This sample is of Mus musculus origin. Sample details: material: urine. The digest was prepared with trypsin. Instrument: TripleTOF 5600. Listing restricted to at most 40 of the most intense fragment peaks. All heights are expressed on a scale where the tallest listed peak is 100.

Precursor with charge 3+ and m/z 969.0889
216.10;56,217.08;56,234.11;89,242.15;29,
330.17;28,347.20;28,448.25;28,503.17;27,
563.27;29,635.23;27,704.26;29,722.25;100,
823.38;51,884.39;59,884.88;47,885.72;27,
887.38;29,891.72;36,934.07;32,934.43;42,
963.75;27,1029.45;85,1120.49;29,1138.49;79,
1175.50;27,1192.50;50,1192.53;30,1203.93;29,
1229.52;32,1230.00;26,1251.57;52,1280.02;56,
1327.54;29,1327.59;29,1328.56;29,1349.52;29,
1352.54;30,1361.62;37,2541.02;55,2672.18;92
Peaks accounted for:
- y(2), 234.11
- y(3), 347.20
- y(4), 448.25
- y(5), 563.27
- y(7), 823.38
- y(10), 1138.49
- y(11), 1251.57
- b(5), 635.23
- b(6), 722.25
- b(9), 1029.45
- b(10), 1192.50
- b(11), 1352.54
- b(23), 2672.18
- y(2)-H2O, 216.10
- y(2)-NH3, 217.08
- y(3)-NH3, 330.17
- y(8)-H2O, 934.43
- y(10)-H2O, 1120.49
- y(12)-H2O, 1361.62
- b(4)-H2O, 503.17
- b(10)-NH3, 1175.50
- b(22)-H2O, 2541.02
- int QI, 242.15
Peptide: C[Carbamidomethyl]C[Carbamidomethyl]SINSPPLYC[Carbamidomethyl]SSQIDAEM[Oxidation]IDTLQS (prob. 99%)
Mods: carbamidomethylation on C1, carbamidomethylation on C2, carbamidomethylation on C11 and oxidation on M19
Error: +5.6 ppm
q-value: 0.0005
From protein: Vitamin D-binding protein (Gc, P21614)
Organism: Mus musculus
Precursor neutral mass: 2904.245 Da